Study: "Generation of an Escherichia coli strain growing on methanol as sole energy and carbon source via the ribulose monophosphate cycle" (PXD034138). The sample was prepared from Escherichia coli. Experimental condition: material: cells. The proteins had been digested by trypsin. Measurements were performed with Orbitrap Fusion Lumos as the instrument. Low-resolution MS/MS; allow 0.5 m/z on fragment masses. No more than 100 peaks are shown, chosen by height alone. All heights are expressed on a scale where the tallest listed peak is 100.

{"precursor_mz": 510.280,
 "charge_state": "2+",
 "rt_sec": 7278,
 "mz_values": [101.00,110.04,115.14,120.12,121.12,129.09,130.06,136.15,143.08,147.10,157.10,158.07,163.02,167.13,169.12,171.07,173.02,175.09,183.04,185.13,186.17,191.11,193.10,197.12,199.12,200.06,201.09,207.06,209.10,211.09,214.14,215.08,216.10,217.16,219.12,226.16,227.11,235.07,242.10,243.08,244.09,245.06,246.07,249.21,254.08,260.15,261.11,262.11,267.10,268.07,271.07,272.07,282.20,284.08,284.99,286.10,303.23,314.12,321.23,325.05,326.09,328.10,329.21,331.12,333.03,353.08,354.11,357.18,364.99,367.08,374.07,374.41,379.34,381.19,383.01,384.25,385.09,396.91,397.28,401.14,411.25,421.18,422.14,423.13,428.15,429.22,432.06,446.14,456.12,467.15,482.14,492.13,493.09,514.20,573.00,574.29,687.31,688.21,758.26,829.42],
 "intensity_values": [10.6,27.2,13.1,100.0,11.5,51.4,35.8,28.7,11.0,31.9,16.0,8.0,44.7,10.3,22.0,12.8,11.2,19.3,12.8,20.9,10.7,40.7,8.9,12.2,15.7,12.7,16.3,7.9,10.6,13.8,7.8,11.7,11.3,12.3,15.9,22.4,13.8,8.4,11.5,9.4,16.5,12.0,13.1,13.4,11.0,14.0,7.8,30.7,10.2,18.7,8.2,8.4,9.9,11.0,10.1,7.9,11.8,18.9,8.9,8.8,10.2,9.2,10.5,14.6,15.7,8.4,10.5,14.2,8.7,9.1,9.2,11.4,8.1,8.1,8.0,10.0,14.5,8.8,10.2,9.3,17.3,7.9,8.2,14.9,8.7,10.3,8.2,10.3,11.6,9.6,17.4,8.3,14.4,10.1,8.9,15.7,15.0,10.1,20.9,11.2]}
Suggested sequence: [Carbamyl]-FAALEAAGVK [0.85]
Modifications: carbamylation on the N-terminus; Elemental formula: C46H74N12O14; Calculated monoisotopic mass: 1018.5447 Da; Share of listed intensity explained: 28%; Precursor neutral mass: 1018.545 Da; Order not shown by the fragments: E5-A7
Identified fragments: 120.12 is imm. F, 129.09 is y1-H2O, 147.10 is y1, 163.02 is a1, 191.11 is b1, 244.09 is b2-H2O, 246.07 is y2, 262.11 is b2, 303.23 is y3, 357.18 is y4-NH3, 446.14 is b4, 574.29 is y6, 687.31 is y7, 829.42 is y9